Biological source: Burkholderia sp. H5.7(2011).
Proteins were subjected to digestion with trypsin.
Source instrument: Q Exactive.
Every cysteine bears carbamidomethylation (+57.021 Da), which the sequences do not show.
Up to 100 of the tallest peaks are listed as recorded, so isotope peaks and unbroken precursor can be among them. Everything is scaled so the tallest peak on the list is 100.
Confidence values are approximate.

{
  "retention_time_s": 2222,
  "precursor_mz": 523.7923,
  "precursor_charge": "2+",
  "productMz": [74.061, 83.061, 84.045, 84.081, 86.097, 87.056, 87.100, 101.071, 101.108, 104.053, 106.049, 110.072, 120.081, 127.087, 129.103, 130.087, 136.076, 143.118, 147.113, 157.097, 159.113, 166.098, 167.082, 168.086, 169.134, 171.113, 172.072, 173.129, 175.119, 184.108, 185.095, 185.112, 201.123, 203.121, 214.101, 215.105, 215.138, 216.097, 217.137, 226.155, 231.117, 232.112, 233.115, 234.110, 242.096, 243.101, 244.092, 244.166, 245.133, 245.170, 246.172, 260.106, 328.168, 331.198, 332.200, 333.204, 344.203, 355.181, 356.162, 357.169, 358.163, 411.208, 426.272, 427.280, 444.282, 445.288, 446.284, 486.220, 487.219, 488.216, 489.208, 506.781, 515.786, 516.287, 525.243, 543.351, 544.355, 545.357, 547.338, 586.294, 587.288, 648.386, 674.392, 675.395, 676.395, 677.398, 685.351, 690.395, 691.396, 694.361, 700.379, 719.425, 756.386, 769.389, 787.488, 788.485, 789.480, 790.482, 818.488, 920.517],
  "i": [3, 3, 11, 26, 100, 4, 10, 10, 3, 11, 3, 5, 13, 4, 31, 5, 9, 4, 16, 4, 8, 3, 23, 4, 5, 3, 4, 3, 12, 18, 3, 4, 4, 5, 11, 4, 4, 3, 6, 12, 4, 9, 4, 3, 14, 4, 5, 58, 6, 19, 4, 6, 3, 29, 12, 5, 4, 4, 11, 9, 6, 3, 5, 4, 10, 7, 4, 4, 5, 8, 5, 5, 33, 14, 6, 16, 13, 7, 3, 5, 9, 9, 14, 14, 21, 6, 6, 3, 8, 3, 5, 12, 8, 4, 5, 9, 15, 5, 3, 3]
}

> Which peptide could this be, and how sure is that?
QMIMVLSPK, confident

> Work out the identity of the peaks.
84.045 = imm. Q-NH3, 84.081 = imm. K-NH3, 86.097 = imm. L/I, 87.100 = imm. L/I isotope, 101.071 = a1, 101.108 = imm. K, 104.053 = imm. M, 129.103 = y1-H2O, 130.087 = y1-NH3, 147.113 = y1, 226.155 = y2-H2O, 232.112 = a2, 242.096 = b2-H2O, 243.101 = b2-H2O isotope, 244.166 = y2, 245.170 = y2 isotope, 246.172 = y2 2nd isotope, 260.106 = b2, 331.198 = y3, 332.200 = y3 isotope, 333.204 = y3 2nd isotope, 344.203 = internal IMV, 355.181 = b3-H2O, 356.162 = b3-NH3, 426.272 = y4-H2O, 444.282 = y4, 445.288 = y4 isotope, 486.220 = b4-H2O, 543.351 = y5, 674.392 = y6